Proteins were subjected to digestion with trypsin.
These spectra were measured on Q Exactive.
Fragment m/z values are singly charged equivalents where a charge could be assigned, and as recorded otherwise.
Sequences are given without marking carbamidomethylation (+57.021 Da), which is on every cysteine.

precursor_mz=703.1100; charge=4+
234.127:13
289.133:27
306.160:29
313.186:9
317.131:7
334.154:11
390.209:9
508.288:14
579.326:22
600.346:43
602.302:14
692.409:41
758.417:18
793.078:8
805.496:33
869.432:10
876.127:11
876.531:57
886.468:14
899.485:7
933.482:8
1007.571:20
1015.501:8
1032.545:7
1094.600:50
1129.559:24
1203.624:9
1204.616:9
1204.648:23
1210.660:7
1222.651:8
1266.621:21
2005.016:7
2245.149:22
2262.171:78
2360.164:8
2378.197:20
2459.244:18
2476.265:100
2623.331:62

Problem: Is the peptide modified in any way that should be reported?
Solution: Modifications to report: none.

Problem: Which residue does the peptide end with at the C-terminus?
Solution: Arginine, written R.

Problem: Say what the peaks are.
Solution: 390.209 -> y4; 600.346 -> y6; 758.417 -> y8; 886.468 -> y9; 1129.559 -> y11; 1266.621 -> y12; 2005.016 -> y19; 2262.171 -> y21; 793.078 -> y22+++; 2476.265 -> y23; 2623.331 -> y24; 334.154 -> b2; 2245.149 -> y21-NH3; 2360.164 -> y22-NH3; 2459.244 -> y23-NH3; 306.160 -> a2

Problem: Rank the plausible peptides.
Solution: WFVDTRPWSLALAHNEQGTPLAGSR
Conf.: 0.99
Alternatives: none

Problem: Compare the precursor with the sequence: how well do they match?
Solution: The mass error is +0.5 ppm, as the calculated m/z is 703.1097.